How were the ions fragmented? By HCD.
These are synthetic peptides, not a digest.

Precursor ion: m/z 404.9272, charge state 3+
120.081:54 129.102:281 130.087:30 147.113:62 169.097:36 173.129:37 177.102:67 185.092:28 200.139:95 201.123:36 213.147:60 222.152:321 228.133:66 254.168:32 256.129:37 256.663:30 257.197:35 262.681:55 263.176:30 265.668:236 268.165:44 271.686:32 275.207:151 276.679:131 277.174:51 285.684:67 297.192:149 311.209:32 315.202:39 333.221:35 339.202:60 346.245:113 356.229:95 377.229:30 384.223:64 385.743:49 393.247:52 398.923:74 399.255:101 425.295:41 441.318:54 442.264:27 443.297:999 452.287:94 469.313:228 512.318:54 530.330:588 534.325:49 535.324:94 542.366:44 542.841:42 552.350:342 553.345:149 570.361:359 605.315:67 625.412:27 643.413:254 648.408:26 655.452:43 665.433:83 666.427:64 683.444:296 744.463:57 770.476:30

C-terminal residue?
It is lysine (K).

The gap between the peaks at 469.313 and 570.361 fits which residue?
The difference is 101.048, which corresponds to threonine (T), residue mass 101.048.

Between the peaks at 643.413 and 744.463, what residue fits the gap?
A gap of 101.050 fits threonine (T), residue mass 101.048.

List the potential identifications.
1) KLNLTLSPAKK - firm

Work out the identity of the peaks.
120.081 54 ?
129.102 281 y1-H2O
130.087 30 y1-NH3
147.113 62 y1
169.097 36 int. PA
173.129 37 int. LS-CO
177.102 67 ?
185.092 28 int. SP
200.139 95 int. AK
201.123 36 int. LS
213.147 60 ?
222.152 321 y4++
228.133 66 int. LN
254.168 32 ?
256.129 37 int. SPA
256.663 30 y5-H2O++
257.197 35 y2-H2O
262.681 55 ?
263.176 30 ?
265.668 236 y5++
268.165 44 ?
271.686 32 ?
275.207 151 y2
276.679 131 b5-H2O++
277.174 51 b5-NH3++
285.684 67 b5++
297.192 149 int. PAK
311.209 32 ?
315.202 39 ?
333.221 35 b6-H2O++
339.202 60 b3-NH3
346.245 113 y3
356.229 95 b3
377.229 30 b7-NH3++
384.223 64 int. SPAK
385.743 49 b7++
393.247 52 ?
398.923 74 precursor-H2O+++
399.255 101 precursor-NH3+++
425.295 41 ?
441.318 54 a4
442.264 27 int. LNLT
443.297 999 y4
452.287 94 b4-NH3
469.313 228 b4
512.318 54 y5-H2O
530.330 588 y5
534.325 49 y10-NH3++
535.324 94 ?
542.366 44 a5
542.841 42 y10++
552.350 342 b5-H2O
553.345 149 ?
570.361 359 b5
605.315 67 ?
625.412 27 ?
643.413 254 y6
648.408 26 ?
655.452 43 a6
665.433 83 b6-H2O
666.427 64 ?
683.444 296 b6
744.463 57 y7
770.476 30 b7

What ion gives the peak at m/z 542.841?
m/z 542.841 is assigned as y10++, that is, the last 10 residues (LNLTLSPAKK), charge 2+.

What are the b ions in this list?
b3, b4, b5, b6 and b7.

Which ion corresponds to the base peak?
The peak at m/z 443.297 comes from y4, that is, the last 4 residues (PAKK), charge 1+.

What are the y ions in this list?
y1, y2, y3, y4, y5, y6, y7 and y10.